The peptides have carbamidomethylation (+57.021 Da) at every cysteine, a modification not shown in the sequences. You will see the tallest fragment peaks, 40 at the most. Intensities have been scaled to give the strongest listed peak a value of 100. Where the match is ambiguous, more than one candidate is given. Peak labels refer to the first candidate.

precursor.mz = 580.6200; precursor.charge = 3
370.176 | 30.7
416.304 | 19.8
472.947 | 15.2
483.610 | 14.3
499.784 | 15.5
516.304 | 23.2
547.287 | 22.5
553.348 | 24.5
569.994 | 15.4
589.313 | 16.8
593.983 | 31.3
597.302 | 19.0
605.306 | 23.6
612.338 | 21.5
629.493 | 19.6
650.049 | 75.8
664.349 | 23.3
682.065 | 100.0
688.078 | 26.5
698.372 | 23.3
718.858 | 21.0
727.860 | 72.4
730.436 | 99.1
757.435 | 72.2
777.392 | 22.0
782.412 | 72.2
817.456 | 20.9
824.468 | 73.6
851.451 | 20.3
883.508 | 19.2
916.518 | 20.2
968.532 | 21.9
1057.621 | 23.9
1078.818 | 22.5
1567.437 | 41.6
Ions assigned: y(3) 370.176, y(6) 597.302, y(14)-H2O++ 718.858, y(14)++ 727.860, y(15)++ 777.392, y(8) 782.412, y(10) 968.532
Top hit: DAVEDLESVGKGAVHDV
Confidence in the match: probable
Other contenders: none in contention
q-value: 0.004 | Protein: Dermcidin (DCD, P81605) | Protein positions: 86-102 | Specificity: one end was not made by the enzyme

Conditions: Source species: Arabidopsis thaliana. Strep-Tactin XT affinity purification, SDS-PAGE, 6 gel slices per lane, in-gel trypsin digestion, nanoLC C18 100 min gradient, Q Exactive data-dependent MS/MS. Peptides were generated by digestion with trypsin. Spectra from Q Exactive.